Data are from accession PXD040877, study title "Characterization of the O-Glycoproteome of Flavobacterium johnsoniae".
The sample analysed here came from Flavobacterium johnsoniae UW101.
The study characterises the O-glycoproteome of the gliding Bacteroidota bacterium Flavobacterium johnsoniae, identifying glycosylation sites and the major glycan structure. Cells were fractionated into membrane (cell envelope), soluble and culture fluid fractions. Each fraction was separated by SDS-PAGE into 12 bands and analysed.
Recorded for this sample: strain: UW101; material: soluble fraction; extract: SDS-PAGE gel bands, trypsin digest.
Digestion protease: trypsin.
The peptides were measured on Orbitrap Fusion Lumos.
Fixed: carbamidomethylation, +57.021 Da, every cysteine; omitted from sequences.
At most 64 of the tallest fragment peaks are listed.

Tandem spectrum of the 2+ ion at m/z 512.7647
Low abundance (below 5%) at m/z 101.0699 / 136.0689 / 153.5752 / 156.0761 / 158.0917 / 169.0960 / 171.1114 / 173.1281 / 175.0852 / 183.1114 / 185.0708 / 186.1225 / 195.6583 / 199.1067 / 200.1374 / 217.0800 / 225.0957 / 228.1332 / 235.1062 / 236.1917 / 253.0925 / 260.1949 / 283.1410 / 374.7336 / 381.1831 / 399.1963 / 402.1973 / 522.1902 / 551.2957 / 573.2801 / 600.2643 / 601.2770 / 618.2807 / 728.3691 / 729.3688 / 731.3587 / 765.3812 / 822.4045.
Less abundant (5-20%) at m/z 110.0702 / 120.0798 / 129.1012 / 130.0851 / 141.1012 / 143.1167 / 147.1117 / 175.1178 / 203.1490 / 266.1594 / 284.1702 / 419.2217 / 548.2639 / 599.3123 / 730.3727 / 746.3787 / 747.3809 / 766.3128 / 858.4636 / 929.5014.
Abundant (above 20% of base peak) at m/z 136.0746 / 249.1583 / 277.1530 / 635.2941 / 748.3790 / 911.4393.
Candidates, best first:
- IYLSETDR[Dimethyl]: good
Mods: dimethylation on R8
Calculated mass: 1023.5237 Da
Precursor mass error: -8.6 ppm
Matched intensity: 61%
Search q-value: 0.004
Protein match: Large ribosomal subunit assembly factor BipA (bipA, A5FA32)
Location: 586-593
Precursor neutral mass: 1023.515 Da
Residues the ladder does not order: T6-D7
Assigned peaks:
- Imm-Y, 136.0746
- y1-NH3, 186.1225
- y1, 203.1490
- internal-SE, 217.0800
- a2, 249.1583
- b2, 277.1530
- y3-NH3, 402.1973
- y3, 419.2217
- y4, 548.2639
- y5, 635.2941
- y6-H2O, 730.3727
- y6-NH3, 731.3587
- y6, 748.3790
- y7, 911.4393